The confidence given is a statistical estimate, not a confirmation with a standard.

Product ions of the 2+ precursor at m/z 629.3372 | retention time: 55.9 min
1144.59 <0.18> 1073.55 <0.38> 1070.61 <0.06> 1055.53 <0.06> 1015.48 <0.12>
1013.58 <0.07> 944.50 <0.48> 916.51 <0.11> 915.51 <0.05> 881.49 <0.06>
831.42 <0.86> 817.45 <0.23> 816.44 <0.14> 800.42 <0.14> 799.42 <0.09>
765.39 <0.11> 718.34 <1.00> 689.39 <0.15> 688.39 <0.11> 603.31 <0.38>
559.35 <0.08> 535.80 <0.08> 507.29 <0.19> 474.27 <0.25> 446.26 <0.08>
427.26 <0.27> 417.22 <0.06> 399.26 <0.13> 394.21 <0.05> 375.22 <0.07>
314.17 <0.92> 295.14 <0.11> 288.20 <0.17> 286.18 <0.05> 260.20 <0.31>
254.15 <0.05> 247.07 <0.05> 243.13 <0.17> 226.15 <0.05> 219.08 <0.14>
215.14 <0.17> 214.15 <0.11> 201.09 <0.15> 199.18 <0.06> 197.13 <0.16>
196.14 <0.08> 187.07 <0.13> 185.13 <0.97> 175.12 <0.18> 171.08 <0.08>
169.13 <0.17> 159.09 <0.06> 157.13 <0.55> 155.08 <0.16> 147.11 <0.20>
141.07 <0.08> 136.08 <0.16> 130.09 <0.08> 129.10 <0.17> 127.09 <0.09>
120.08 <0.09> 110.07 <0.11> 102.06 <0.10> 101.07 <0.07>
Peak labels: [(175.12, "y(1) +R"), (288.20, "y(2) +L"), (474.27, "y(4) +GE"), (603.31, "y(5) +E"), (718.34, "y(6) +D"), (831.42, "y(7) +I"), (944.50, "y(8) +L"), (1073.55, "y(9) +E"), (1144.59, "y(10) +A"), (185.13, "b(2) +LA"), (314.17, "b(3) +E"), (427.26, "b(4) +L"), (1055.53, "y(9)-H2O"), (157.13, "a(2)"), (286.18, "a(3)"), (399.26, "a(4)"), (201.09, "AE internal"), (215.14, "EL-CO internal"), (243.13, "EL internal"), (102.06, "imm E")]
Putative peptide: LAELIDEGELR
Estimated confidence: 99%
Also possible: none in contention
Chemical formula: C54H92N14O20
Share of listed intensity explained: 60%
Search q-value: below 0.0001
Species: Paracoccus denitrificans
Precursor neutral mass: 1256.660 Da
Order not fixed by the main ion series: G8-E9
Further peaks fit a co-eluting peptide: ADGPVQEIADLK (2+), giving y(1) 147.11, b(2) 187.07, y(2) 260.20, y(3) 375.22, y(4) 446.26, y(5) 559.35, y(6) 688.39, y(7) 816.44, y(8) 915.51

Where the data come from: The biological source of the sample is Paracoccus denitrificans SD1. Conditions of this sample: material: cells. Proteolytic enzyme: trypsin. Instrument used: Orbitrap Exploris 480. Fragmentation used: HCD.